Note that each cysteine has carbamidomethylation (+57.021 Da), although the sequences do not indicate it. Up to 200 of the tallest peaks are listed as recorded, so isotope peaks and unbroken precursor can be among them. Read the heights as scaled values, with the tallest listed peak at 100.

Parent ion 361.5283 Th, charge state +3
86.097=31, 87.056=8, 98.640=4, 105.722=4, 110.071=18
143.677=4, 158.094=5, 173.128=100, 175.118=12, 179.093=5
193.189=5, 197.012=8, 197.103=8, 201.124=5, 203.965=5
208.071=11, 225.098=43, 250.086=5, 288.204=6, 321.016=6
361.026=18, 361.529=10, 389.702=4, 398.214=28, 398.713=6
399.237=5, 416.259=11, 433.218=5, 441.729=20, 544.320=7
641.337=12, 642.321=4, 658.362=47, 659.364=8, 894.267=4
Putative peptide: SLSHNQQLR (confidence 99%)
Formula: C44H75N17O15; Precursor error: +0.2 ppm; Share of listed intensity explained: 83%; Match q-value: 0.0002; Observed mass: 1081.563 Da; Order taken from the database: S1-L2
What each peak is: [(86.097, "imm(L/I)"), (87.056, "imm(N)"), (110.071, "imm(H)"), (158.094, "y1-NH3"), (173.128, "a2"), (175.118, "y1"), (197.103, "int(SH-CO)"), (201.124, "b2"), (225.098, "int(SH)"), (288.204, "y2"), (361.529, "precursor+++"), (389.702, "y6-NH3++"), (398.214, "y6++"), (398.713, "y6++ isotope"), (399.237, "y3-NH3"), (416.259, "y3"), (433.218, "y7-NH3++"), (441.729, "y7++"), (544.320, "y4"), (641.337, "y5-NH3"), (658.362, "y5"), (659.364, "y5 isotope")]

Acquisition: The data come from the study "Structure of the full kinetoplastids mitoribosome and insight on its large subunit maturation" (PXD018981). Organisms in this study: Leishmania tarentolae and Trypanosoma cruzi cruzi. Peptides were produced with trypsin as the protease. Spectra were acquired on Q Exactive.